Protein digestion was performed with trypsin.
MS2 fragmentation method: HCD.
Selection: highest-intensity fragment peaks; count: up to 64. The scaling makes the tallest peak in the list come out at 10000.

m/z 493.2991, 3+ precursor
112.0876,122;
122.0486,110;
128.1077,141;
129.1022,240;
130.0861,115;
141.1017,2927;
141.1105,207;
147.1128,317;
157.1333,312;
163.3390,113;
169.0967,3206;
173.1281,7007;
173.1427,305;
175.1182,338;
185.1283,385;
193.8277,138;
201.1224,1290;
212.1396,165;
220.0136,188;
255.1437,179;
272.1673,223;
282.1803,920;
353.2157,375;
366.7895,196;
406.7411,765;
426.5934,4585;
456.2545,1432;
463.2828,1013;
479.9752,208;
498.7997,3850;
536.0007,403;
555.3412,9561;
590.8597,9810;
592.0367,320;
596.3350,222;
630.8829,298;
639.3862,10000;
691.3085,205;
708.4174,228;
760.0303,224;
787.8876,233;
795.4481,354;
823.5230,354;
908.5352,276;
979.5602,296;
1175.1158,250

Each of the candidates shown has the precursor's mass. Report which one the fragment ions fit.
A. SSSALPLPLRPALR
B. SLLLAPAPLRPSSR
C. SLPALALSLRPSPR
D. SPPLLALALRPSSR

Answer: C, SLPALALSLRPSPR. For the b and y ions, the match counts are 1 for A, 4 for B, 10 for C and 1 for D.

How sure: high, 99%
Assigned peaks:
112.0876 imm(R-NH3)
141.1017 internal PA-CO
157.1333 internal AL-CO
169.0967 internal PA
173.1281 a2
175.1182 y1
185.1283 internal AL
201.1224 b2
255.1437 y2-NH3
272.1673 y2
282.1803 internal LPA
353.2157 internal PALA
406.7411 y7^2
426.5934 y12^3
456.2545 y4
463.2828 y8^2
498.7997 y9^2
555.3412 y10^2
590.8597 y11^2
639.3862 y12^2
708.4174 y6-NH3
795.4481 y7-NH3
908.5352 y8-NH3
979.5602 y9-NH3